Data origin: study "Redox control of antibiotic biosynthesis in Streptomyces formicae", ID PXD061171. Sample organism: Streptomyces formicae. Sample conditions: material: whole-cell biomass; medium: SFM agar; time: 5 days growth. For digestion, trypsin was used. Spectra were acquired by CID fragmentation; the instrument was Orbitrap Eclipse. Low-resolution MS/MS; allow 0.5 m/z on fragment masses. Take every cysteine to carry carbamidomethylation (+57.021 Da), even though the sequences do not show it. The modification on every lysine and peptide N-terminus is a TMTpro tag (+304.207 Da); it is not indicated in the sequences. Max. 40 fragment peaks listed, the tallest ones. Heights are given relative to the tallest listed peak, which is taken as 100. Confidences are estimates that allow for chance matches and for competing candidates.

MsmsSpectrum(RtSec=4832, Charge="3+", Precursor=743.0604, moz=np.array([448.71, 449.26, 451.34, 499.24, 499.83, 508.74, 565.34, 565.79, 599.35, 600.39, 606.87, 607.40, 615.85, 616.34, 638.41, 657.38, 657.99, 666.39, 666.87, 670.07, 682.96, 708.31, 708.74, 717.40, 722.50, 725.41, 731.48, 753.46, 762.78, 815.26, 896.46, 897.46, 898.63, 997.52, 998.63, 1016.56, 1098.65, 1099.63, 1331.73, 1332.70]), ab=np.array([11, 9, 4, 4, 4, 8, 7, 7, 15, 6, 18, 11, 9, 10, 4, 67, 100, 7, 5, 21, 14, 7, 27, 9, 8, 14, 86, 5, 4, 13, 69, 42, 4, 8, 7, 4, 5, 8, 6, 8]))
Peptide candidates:
1. TAFTSFGLTTPEAPAGAAGR: probable
Modified residues: only the fixed ones | Monoisotopic mass: 2226.1605 Da | Precursor mass error: -0.5 ppm | Bonds covered: 7 of 19 | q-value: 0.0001 | Source protein: L-lysine N6-monooxygenase MbtG (KY5_1976c, A0A291Q6C8) | Residues the ladder does not order: T1-T4, F6-G7, P11-A13, P14-R20
Annotated peaks: y10++ (448.71), y11++ (499.24), b7++ (508.74), b8++ (565.34), y7 (599.35), y7 iso1 (600.39), b9++ (615.85), b10-H2O++ (657.38), b10++ (666.39), y15++ (708.74), b4 (725.41), b13++ (815.26), y10 (896.46), y10 iso1 (897.46), y11 (997.52), b7 (1016.56), y12 (1098.65), b10 (1331.73)